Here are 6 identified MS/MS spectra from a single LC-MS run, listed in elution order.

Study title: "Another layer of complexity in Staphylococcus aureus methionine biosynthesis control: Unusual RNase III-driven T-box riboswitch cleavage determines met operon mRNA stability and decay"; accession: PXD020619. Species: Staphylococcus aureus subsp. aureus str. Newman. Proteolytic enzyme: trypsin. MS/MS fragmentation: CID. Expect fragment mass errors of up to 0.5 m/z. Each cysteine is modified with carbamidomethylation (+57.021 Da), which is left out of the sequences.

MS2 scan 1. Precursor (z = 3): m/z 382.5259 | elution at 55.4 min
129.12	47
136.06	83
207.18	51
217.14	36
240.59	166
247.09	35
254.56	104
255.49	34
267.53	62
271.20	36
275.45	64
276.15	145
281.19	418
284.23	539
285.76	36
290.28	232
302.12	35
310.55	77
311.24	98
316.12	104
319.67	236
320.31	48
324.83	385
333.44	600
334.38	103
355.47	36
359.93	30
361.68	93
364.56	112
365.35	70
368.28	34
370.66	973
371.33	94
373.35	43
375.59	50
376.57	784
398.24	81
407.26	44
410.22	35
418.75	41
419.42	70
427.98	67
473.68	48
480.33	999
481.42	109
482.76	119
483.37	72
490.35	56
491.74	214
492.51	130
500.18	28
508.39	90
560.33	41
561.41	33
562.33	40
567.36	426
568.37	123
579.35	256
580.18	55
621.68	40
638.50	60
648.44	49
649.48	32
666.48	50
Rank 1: YKTDASFWK
Match probability: 0.99
Share of listed intensity explained: 60%
Peak annotations:
129.12	47	n/a
136.06	83	Imm-Y
207.18	51	n/a
217.14	36	n/a
240.59	166	n/a
247.09	35	n/a
254.56	104	b4++
255.49	34	n/a
267.53	62	n/a
271.20	36	n/a
275.45	64	n/a
276.15	145	n/a
281.19	418	b5-H2O++
284.23	539	y4++
285.76	36	n/a
290.28	232	b5++
302.12	35	n/a
310.55	77	n/a
311.24	98	n/a
316.12	104	n/a
319.67	236	y5++
320.31	48	n/a
324.83	385	b6-H2O++
333.44	600	y2+
334.38	103	n/a
355.47	36	n/a
359.93	30	n/a
361.68	93	n/a
364.56	112	n/a
365.35	70	n/a
368.28	34	n/a
370.66	973	n/a
371.33	94	n/a
373.35	43	n/a
375.59	50	n/a
376.57	784	prec-H2O+++
398.24	81	b7-H2O++
407.26	44	b7++
410.22	35	n/a
418.75	41	n/a
419.42	70	n/a
427.98	67	n/a
473.68	48	n/a
480.33	999	y3+
481.42	109	y3+ 13C
482.76	119	n/a
483.37	72	n/a
490.35	56	n/a
491.74	214	n/a
492.51	130	n/a
500.18	28	n/a
508.39	90	b4+
560.33	41	n/a
561.41	33	n/a
562.33	40	n/a
567.36	426	y4+
568.37	123	y4+ 13C
579.35	256	b5+
580.18	55	b5+ 13C
621.68	40	n/a
638.50	60	y5+
648.44	49	n/a
649.48	32	n/a
666.48	50	b6+

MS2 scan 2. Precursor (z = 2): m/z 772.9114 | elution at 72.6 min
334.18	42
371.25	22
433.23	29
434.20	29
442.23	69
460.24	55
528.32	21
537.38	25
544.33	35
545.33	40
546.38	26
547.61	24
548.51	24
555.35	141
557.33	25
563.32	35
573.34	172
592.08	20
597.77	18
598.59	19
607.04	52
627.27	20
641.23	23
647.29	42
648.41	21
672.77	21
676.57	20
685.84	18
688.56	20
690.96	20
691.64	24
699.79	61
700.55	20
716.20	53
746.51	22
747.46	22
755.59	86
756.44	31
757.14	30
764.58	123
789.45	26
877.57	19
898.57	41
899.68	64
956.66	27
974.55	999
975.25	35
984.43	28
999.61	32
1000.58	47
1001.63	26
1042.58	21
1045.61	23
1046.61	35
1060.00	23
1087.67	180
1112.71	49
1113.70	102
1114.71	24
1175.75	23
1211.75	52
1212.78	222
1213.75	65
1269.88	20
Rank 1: VASLEGNKVTLVGEE
Match probability: 0.90
Share of listed intensity explained: 11%
Protein: Xanthine phosphoribosyltransferase (xpt, A6QE68)
Position in protein: 178-192
Peak annotations:
334.18	42	y3+
371.25	22	b4+
433.23	29	y4+
434.20	29	n/a
442.23	69	n/a
460.24	55	n/a
528.32	21	y5-H2O+
537.38	25	n/a
544.33	35	n/a
545.33	40	n/a
546.38	26	n/a
547.61	24	n/a
548.51	24	n/a
555.35	141	n/a
557.33	25	b6+
563.32	35	n/a
573.34	172	n/a
592.08	20	n/a
597.77	18	n/a
598.59	19	n/a
607.04	52	n/a
627.27	20	n/a
641.23	23	n/a
647.29	42	y6+
648.41	21	y6+ 13C
672.77	21	n/a
676.57	20	n/a
685.84	18	n/a
688.56	20	n/a
690.96	20	n/a
691.64	24	n/a
699.79	61	n/a
700.55	20	n/a
716.20	53	n/a
746.51	22	y7+
747.46	22	n/a
755.59	86	n/a
756.44	31	n/a
757.14	30	n/a
764.58	123	n/a
789.45	26	n/a
877.57	19	n/a
898.57	41	b9+
899.68	64	n/a
956.66	27	n/a
974.55	999	n/a
975.25	35	n/a
984.43	28	n/a
999.61	32	b10+
1000.58	47	n/a
1001.63	26	n/a
1042.58	21	n/a
1045.61	23	y10+
1046.61	35	n/a
1060.00	23	n/a
1087.67	180	n/a
1112.71	49	b11+
1113.70	102	n/a
1114.71	24	n/a
1175.75	23	n/a
1211.75	52	b12+
1212.78	222	n/a
1213.75	65	n/a
1269.88	20	n/a

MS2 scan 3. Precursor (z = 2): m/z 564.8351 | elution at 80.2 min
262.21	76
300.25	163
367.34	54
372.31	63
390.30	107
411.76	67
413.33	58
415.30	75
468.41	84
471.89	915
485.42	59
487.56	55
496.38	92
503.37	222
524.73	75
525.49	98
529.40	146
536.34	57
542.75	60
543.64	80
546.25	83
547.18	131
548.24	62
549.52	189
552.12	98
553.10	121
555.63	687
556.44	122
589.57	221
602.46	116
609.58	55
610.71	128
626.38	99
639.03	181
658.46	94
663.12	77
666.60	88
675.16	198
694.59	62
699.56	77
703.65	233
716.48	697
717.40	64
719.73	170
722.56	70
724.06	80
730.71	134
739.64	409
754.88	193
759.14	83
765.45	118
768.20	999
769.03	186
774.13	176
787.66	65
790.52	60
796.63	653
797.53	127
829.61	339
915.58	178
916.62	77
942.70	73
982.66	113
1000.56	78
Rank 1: ADLLNVLKDK
Match probability: 0.99
Share of listed intensity explained: 43%
Protein: Phosphate acetyltransferase (pta, P65862)
Position in protein: 2-11
Peak annotations:
262.21	76	y2+
300.25	163	b3+
367.34	54	n/a
372.31	63	y3-H2O+
390.30	107	y3+
411.76	67	n/a
413.33	58	b4+
415.30	75	y7++
468.41	84	n/a
471.89	915	y8++
485.42	59	y4-H2O+
487.56	55	n/a
496.38	92	n/a
503.37	222	y4+
524.73	75	n/a
525.49	98	n/a
529.40	146	y9++
536.34	57	n/a
542.75	60	n/a
543.64	80	n/a
546.25	83	n/a
547.18	131	n/a
548.24	62	n/a
549.52	189	n/a
552.12	98	n/a
553.10	121	n/a
555.63	687	prec-H2O++
556.44	122	n/a
589.57	221	n/a
602.46	116	y5+
609.58	55	n/a
610.71	128	n/a
626.38	99	b6+
639.03	181	n/a
658.46	94	n/a
663.12	77	n/a
666.60	88	n/a
675.16	198	n/a
694.59	62	n/a
699.56	77	y6-NH3+
703.65	233	n/a
716.48	697	y6+
717.40	64	y6+ 13C
719.73	170	n/a
722.56	70	b7-NH3+
724.06	80	n/a
730.71	134	n/a
739.64	409	b7+
754.88	193	n/a
759.14	83	n/a
765.45	118	n/a
768.20	999	n/a
769.03	186	n/a
774.13	176	n/a
787.66	65	n/a
790.52	60	n/a
796.63	653	n/a
797.53	127	n/a
829.61	339	y7+
915.58	178	n/a
916.62	77	n/a
942.70	73	y8+
982.66	113	b9+
1000.56	78	n/a

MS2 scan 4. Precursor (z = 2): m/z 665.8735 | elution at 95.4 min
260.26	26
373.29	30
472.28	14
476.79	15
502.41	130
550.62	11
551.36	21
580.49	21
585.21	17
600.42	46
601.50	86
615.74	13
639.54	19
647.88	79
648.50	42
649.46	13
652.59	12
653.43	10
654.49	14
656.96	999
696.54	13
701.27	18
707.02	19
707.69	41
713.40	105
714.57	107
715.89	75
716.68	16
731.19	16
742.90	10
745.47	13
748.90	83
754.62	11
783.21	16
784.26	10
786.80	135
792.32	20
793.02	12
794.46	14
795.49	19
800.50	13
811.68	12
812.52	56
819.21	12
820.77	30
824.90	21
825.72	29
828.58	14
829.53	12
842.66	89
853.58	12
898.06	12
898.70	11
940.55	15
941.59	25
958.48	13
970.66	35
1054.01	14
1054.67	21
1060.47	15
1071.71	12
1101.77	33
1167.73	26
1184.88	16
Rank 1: QTMQQLVEIIK
Match probability: 0.99
Share of listed intensity explained: 64%
Protein: Valine--tRNA ligase (valS, A6QHJ8)
Position in protein: 721-731
Peak annotations:
260.26	26	y2+
373.29	30	y3+
472.28	14	n/a
476.79	15	n/a
502.41	130	y4+
550.62	11	n/a
551.36	21	y9++
580.49	21	n/a
585.21	17	n/a
600.42	46	b5-NH3+
601.50	86	y5+
615.74	13	n/a
639.54	19	n/a
647.88	79	n/a
648.50	42	n/a
649.46	13	n/a
652.59	12	n/a
653.43	10	n/a
654.49	14	n/a
656.96	999	prec-H2O++
696.54	13	n/a
701.27	18	n/a
707.02	19	n/a
707.69	41	n/a
713.40	105	b6-NH3+
714.57	107	y6+
715.89	75	n/a
716.68	16	n/a
731.19	16	n/a
742.90	10	n/a
745.47	13	n/a
748.90	83	n/a
754.62	11	n/a
783.21	16	n/a
784.26	10	n/a
786.80	135	n/a
792.32	20	n/a
793.02	12	n/a
794.46	14	n/a
795.49	19	n/a
800.50	13	n/a
811.68	12	n/a
812.52	56	b7-NH3+
819.21	12	n/a
820.77	30	n/a
824.90	21	n/a
825.72	29	y7-NH3+
828.58	14	n/a
829.53	12	n/a
842.66	89	y7+
853.58	12	n/a
898.06	12	n/a
898.70	11	n/a
940.55	15	n/a
941.59	25	b8-NH3+
958.48	13	n/a
970.66	35	y8+
1054.01	14	n/a
1054.67	21	b9-NH3+
1060.47	15	n/a
1071.71	12	n/a
1101.77	33	y9+
1167.73	26	b10-NH3+
1184.88	16	n/a

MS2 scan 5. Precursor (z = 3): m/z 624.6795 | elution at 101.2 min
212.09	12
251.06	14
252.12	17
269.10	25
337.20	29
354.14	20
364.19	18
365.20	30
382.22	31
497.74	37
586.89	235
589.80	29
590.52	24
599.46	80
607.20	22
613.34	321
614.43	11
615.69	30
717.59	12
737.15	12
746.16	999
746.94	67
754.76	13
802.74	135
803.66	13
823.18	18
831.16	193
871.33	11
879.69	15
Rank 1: NPGIPYTVSIIDEAVKR
Match probability: 0.90
Share of listed intensity explained: 69%
Protein: UDP-N-acetylmuramoylalanine--D-glutamate ligase (murD, A6QG83)
Position in protein: 78-94
Peak annotations:
212.09	12	n/a
251.06	14	n/a
252.12	17	n/a
269.10	25	b3+
337.20	29	n/a
354.14	20	n/a
364.19	18	n/a
365.20	30	b4-NH3+
382.22	31	b4+
497.74	37	y13+++
586.89	235	y16+++
589.80	29	n/a
590.52	24	n/a
599.46	80	n/a
607.20	22	n/a
613.34	321	n/a
614.43	11	n/a
615.69	30	y11++
717.59	12	n/a
737.15	12	n/a
746.16	999	y13++
746.94	67	n/a
754.76	13	n/a
802.74	135	y14++
803.66	13	n/a
823.18	18	n/a
831.16	193	y15++
871.33	11	n/a
879.69	15	n/a

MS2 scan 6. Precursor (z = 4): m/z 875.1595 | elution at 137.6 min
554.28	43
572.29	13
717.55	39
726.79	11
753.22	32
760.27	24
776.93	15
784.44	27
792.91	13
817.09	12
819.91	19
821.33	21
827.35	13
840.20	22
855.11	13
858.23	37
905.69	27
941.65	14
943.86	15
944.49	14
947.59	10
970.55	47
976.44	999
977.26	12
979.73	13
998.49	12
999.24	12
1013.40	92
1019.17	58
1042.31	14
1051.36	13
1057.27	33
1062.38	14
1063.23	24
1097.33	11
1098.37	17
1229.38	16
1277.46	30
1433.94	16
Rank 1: ESLNQPDAADELEQHIYSMIEHGQTTADLGGK
Match probability: 0.90
Share of listed intensity explained: 69%
Protein: 3-isopropylmalate dehydrogenase (leuB, A0A0H3KE25)
Position in protein: 301-332
Peak annotations:
554.28	43	b5-H2O+
572.29	13	n/a
717.55	39	n/a
726.79	11	n/a
753.22	32	n/a
760.27	24	n/a
776.93	15	n/a
784.44	27	b7+
792.91	13	n/a
817.09	12	n/a
819.91	19	n/a
821.33	21	n/a
827.35	13	n/a
840.20	22	n/a
855.11	13	n/a
858.23	37	y23+++
905.69	27	y25+++
941.65	14	n/a
943.86	15	n/a
944.49	14	n/a
947.59	10	n/a
970.55	47	n/a
976.44	999	y27+++
977.26	12	n/a
979.73	13	n/a
998.49	12	n/a
999.24	12	n/a
1013.40	92	a10+ or y28-NH3+++
1019.17	58	y28+++
1042.31	14	n/a
1051.36	13	n/a
1057.27	33	n/a
1062.38	14	n/a
1063.23	24	n/a
1097.33	11	n/a
1098.37	17	n/a
1229.38	16	n/a
1277.46	30	n/a
1433.94	16	n/a